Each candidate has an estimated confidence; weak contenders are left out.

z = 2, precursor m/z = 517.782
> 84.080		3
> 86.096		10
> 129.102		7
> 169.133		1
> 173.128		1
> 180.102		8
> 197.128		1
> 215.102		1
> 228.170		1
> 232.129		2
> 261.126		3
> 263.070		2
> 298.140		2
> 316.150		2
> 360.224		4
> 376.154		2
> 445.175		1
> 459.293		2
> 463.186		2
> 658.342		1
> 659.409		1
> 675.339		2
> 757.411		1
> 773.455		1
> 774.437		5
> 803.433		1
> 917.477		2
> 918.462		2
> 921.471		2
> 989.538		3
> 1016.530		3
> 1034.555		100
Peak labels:
- prec, 1034.56
- imm L/I, 86.10
- y7, 774.44
- y3, 360.22
- imm K-NH3, 84.08
- b2, 261.13
- y2, 232.13
- y8, 921.47
- b8, 917.48
- b6, 675.34
- y4, 459.29
- internal DSI-H2O, 298.14
- b3, 376.15
- internal DSI, 316.15
- b4, 463.19
- b2-CH4SO, 197.13
- b4-H2O, 445.18
- y6, 659.41
- y2-NH3, 215.10
- b7, 803.43
- y7-NH3, 757.41
Candidates: {"LM(ox)DSIVKNV": "99%"}
PTMs: oxidation on M2
Share of listed intensity explained: 83%
Bonds covered: 8 of 8
Source protein: Pre-mRNA cleavage complex 2 protein Pcf11 (PCF11, O94913)
Neutral mass: 1033.549 Da
Order not shown by the fragments: none

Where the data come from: Sample organism: Homo sapiens. Experimental condition: run type: fraction series; strain: SK-N-MC expressing HLA-A*02:01; material: cells; health: Ewing sarcoma; treatment: untreated; extract: HLA class I peptides (bb7.2 immunoprecipitation); fraction: 10. Digestion: none; peptides measured without protease treatment. Instrument | Orbitrap Fusion.